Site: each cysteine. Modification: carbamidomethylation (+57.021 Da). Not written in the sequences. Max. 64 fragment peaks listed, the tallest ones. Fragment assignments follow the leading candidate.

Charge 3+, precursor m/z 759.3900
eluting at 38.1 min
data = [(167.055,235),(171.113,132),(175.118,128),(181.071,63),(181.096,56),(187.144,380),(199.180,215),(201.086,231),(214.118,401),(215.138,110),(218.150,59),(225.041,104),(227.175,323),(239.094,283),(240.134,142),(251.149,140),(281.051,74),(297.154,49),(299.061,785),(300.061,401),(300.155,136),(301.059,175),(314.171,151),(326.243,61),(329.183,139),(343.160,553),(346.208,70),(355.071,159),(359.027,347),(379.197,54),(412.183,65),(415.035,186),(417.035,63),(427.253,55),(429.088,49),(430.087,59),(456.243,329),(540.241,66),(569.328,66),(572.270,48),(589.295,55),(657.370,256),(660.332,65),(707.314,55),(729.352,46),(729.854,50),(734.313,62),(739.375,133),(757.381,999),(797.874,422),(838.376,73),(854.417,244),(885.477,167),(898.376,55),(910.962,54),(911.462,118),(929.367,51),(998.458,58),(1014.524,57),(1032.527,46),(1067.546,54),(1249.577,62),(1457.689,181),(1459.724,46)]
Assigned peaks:
- 214.118: b2
- 218.150: y2
- 297.154: internal PAQ
- 314.171: internal AEL
- 329.183: y3-NH3
- 343.160: b3
- 346.208: y3
- 379.197: y7²⁺
- 412.183: internal PAQD
- 427.253: internal AELI
- 456.243: b4
- 540.241: internal PAQDQ
- 569.328: b5
- 572.270: y5-NH3
- 589.295: y5
- 660.332: y6
- 729.352: y13²⁺
- 729.854: y13²⁺ 13C
- 739.375: y7-H2O
- 757.381: y7
- 797.874: y14²⁺
- 854.417: y15²⁺
- 885.477: y8
- 910.962: y16²⁺
- 1014.524: y9
- 1067.546: y19²⁺
- 1457.689: y13
Peptide: [+43.0058]-VAELILHGQEEEKPAQDQAK (99%)
Modifications: carbamylation on the N-terminus
Formula: C97H158N28O35
Mass error: +1.6 ppm
Protein match: Protein NOXP20 (FAM114A1, Q8IWE2)
Residues: 465-484
Precursor neutral mass: 2275.148 Da

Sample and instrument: Origin (species): Homo sapiens. Conditions of this sample: material: lung tissue; clinical group: adjacent non-tumor lung; method: label-free LC-MS/MS, Q Exactive, basic reversed-phase fractionation; fraction: bRPLC fraction 10. enzyme=trypsin. Fragment ions were generated by HCD.